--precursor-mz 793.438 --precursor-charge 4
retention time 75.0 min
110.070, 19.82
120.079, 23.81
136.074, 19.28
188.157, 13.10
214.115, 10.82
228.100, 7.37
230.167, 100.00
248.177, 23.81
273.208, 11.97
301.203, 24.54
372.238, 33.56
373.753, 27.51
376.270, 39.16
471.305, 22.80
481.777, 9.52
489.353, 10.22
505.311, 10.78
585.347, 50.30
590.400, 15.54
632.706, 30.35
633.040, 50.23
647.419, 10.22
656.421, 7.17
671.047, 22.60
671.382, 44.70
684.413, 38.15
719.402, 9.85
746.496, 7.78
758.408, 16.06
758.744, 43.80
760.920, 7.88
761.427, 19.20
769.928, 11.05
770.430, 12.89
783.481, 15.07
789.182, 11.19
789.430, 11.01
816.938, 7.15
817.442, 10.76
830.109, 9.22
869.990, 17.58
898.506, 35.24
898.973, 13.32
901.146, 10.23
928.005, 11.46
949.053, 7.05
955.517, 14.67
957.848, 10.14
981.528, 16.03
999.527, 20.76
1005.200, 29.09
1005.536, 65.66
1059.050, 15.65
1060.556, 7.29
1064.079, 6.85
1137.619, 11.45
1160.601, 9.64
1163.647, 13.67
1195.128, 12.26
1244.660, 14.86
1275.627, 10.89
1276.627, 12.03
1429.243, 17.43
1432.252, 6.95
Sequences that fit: {"(tmt)-AAVNVVDFDDK(tmt)YIVSASGDRTIK(tmt)": "99%"}
Modified residues: a TMT 6/10/11-plex tag on the N-terminus, a TMT 6/10/11-plex tag on K11 and a TMT 6/10/11-plex tag on K23
Formula: C133[13C]12H235N32[15N]3O43
Theoretical neutral mass: 3169.7592 Da
Intensity explained: 61%
Backbone bonds with an ion: 15 of 22
Order not shown by the fragments: F8-D9, Y12-V14, S15-D19
Ion assignments:
110.070, 19.82 unknown
120.079, 23.81 imm F
136.074, 19.28 imm Y
188.157, 13.10 unknown
214.115, 10.82 VN internal
228.100, 7.37 unknown
230.167, 100.00 tag ion
248.177, 23.81 unknown
273.208, 11.97 a1
301.203, 24.54 b1
372.238, 33.56 b2
373.753, 27.51 y4 2+
376.270, 39.16 y1
471.305, 22.80 b3
481.777, 9.52 unknown
489.353, 10.22 y2
505.311, 10.78 unknown
585.347, 50.30 b4
590.400, 15.54 y3
632.706, 30.35 y13 3+
633.040, 50.23 y13 3+ isotope
647.419, 10.22 unknown
656.421, 7.17 a5
671.047, 22.60 y14 3+
671.382, 44.70 y14 3+ isotope
684.413, 38.15 b5
719.402, 9.85 unknown
746.496, 7.78 y4
758.408, 16.06 y16 3+
758.744, 43.80 unknown
760.920, 7.88 y12-H2O 2+
761.427, 19.20 unknown
769.928, 11.05 y12 2+
770.430, 12.89 y12 2+ isotope
783.481, 15.07 b6
789.182, 11.19 prec-NH3 4+
789.430, 11.01 prec-NH3 4+ isotope
816.938, 7.15 b11 2+
817.442, 10.76 b11 2+ isotope
830.109, 9.22 unknown
869.990, 17.58 unknown
898.506, 35.24 b7
898.973, 13.32 unknown
901.146, 10.23 unknown
928.005, 11.46 unknown
949.053, 7.05 unknown
955.517, 14.67 unknown
957.848, 10.14 unknown
981.528, 16.03 unknown
999.527, 20.76 unknown
1005.200, 29.09 unknown
1005.536, 65.66 unknown
1059.050, 15.65 unknown
1060.556, 7.29 unknown
1064.079, 6.85 unknown
1137.619, 11.45 unknown
1160.601, 9.64 b9
1163.647, 13.67 y9
1195.128, 12.26 unknown
1244.660, 14.86 unknown
1275.627, 10.89 b10
1276.627, 12.03 b10 isotope
1429.243, 17.43 unknown
1432.252, 6.95 unknown

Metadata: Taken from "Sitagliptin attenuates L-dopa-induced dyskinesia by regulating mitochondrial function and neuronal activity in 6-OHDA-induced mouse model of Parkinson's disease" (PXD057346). Species sampled: Mus musculus. Experimental condition: run type: fraction series; material: striatum; mixed conditions: vehicle + L-dopa and sitagliptin + L-dopa; fraction: fraction 07. Digestion protease: trypsin. For these measurements the instrument was Orbitrap Exploris 240 and fragmentation was done by HCD.